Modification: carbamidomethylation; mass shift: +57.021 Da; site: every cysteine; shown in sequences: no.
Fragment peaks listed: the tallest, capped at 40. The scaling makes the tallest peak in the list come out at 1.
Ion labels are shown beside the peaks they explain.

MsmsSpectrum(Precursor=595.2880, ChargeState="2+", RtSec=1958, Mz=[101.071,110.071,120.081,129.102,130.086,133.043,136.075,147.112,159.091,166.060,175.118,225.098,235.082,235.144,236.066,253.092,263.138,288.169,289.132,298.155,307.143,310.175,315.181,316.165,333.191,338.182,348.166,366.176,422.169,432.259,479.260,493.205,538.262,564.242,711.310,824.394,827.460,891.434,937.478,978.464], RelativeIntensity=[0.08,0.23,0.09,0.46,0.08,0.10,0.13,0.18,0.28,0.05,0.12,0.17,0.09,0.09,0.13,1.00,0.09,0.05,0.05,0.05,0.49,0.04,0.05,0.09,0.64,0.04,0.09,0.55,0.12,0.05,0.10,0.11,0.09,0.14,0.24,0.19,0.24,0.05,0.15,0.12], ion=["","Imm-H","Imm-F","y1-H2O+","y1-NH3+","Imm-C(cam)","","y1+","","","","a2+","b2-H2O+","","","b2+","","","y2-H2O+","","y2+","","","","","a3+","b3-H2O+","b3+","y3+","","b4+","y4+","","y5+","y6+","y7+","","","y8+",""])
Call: DHLIFAADCK - 99%
Modified residues: only the fixed ones | Formula: C52H80N14O16S | Theoretical neutral mass: 1188.5597 Da | Mass error: +1.4 ppm | Backbone bonds with an ion: 8 of 9 | Measured neutral mass: 1188.561 Da | Residues whose order the peaks leave open: D1-H2

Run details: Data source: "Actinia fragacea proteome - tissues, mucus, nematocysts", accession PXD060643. This one is from Actinia fragacea. The sample: material: nematocysts; extract: SDT buffer protein extract, trypsin digest. Proteolysis: trypsin. Instrument: Q Exactive HF.